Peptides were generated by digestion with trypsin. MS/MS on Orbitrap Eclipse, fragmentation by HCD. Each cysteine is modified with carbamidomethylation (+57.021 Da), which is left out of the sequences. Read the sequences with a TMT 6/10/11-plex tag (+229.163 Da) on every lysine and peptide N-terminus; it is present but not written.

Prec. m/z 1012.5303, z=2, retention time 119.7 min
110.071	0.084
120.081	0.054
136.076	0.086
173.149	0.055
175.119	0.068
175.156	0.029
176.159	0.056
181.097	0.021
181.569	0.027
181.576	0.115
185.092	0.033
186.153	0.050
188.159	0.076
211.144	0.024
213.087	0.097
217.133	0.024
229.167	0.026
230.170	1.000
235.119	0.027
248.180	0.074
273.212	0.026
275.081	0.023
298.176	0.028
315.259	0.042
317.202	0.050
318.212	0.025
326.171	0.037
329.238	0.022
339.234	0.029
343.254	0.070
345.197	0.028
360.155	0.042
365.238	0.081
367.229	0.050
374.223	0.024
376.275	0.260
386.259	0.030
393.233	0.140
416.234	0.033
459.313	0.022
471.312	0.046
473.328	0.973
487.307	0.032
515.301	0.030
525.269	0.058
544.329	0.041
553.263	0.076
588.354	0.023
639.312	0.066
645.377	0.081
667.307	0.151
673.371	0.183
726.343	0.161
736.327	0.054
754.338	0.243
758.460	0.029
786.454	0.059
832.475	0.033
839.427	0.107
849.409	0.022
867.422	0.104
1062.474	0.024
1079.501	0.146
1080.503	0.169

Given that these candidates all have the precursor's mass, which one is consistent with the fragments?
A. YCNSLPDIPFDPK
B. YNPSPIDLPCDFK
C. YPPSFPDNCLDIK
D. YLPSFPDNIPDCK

A fits best. The counts of b and y ions that match are 10 for A, 2 for B, 2 for C and 2 for D.

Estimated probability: 0.99
Assignments: 230.17 = whole tag; 473.33 = y2; 376.28 = y1; 754.34 = b4; 1080.50 = b7 13C; 726.34 = a4; 667.31 = b3; 1079.50 = b7; 393.23 = b1; 839.43 = a5; 867.42 = b5; 213.09 = internal PD; 136.08 = immonium Y; 365.24 = a1; 553.26 = b2; 639.31 = a3; 525.27 = a2; 120.08 = immonium F; 736.33 = b4-H2O; 360.16 = internal PFD; 326.17 = internal LPD; 185.09 = internal PD-CO; 832.48 = y5; 298.18 = internal SLP; 211.14 = internal LP; 1062.47 = b7-NH3; 588.35 = y3; 275.08 = internal CN; 849.41 = b5-H2O